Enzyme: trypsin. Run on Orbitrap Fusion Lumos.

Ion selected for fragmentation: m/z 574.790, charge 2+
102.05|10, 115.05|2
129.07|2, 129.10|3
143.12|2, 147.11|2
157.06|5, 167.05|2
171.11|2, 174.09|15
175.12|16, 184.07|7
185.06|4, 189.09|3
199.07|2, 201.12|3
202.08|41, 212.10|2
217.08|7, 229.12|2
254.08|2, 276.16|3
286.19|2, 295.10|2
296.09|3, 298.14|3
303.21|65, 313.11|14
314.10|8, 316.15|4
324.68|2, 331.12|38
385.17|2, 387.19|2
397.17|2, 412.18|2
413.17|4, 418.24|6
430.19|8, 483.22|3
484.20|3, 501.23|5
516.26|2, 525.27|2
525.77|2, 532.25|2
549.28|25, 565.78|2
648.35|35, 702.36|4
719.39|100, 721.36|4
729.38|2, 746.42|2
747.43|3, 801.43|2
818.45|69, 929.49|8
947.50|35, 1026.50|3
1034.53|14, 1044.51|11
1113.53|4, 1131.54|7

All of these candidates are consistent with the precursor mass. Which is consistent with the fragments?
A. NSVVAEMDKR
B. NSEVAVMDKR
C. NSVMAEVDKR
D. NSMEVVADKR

NSEVAVMDKR, labeled B. Series b and y, matched ions: 7 for A, 14 for B, 6 for C and 6 for D.

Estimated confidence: 0.99
Annotation: 175.12 -> y1, 303.21 -> y2, 418.24 -> y3, 549.28 -> y4, 648.35 -> y5, 324.68 -> y5++, 719.39 -> y6, 818.45 -> y7, 947.50 -> y8, 1034.53 -> y9, 202.08 -> b2, 331.12 -> b3, 430.19 -> b4, 501.23 -> b5, 286.19 -> y2-NH3, 702.36 -> y6-NH3, 801.43 -> y7-NH3, 929.49 -> y8-H2O, 184.07 -> b2-H2O, 185.06 -> b2-NH3, 313.11 -> b3-H2O, 314.10 -> b3-NH3, 412.18 -> b4-H2O, 413.17 -> b4-NH3, 483.22 -> b5-H2O, 484.20 -> b5-NH3, 174.09 -> a2, 565.78 -> precursor-H2O++, 143.12 -> internal-VA-CO, 171.11 -> internal-VA, 189.09 -> internal-SE-CO, 199.07 -> internal-SE-H2O, 201.12 -> internal-EV-CO, 217.08 -> internal-SE, 229.12 -> internal-EV, 298.14 -> internal-SEV-H2O, 316.15 -> internal-SEV, 387.19 -> internal-SEVA, 102.05 -> Imm-E